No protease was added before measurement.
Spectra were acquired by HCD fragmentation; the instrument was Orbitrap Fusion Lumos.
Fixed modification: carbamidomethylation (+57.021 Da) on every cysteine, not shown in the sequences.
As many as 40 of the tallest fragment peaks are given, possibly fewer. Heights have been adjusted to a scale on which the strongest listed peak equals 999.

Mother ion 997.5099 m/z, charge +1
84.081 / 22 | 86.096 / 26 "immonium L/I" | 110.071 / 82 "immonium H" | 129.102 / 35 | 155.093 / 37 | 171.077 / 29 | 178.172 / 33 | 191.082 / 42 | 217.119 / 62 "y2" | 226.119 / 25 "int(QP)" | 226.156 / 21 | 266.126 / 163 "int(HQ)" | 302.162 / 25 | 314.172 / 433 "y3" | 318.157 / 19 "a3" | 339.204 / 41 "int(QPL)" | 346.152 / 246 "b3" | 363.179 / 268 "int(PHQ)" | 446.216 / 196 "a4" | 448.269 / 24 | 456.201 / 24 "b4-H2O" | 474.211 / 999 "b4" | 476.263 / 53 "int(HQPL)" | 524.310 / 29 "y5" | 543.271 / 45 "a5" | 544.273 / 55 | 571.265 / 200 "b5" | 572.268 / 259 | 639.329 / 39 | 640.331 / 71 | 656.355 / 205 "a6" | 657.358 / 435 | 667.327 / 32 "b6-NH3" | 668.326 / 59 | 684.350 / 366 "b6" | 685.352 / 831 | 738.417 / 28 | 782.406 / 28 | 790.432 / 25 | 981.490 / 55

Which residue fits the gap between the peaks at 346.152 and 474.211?
Spacing 128.059 -> glutamine (Q), residue mass 128.059.

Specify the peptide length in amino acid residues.
The peptide is 9 residues long.

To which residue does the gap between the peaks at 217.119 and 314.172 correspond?
Observed difference: 97.053. Matching residue: proline (P). Residue mass: 97.053.

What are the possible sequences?
1) (pyro)-QPHQPLPPT [firm]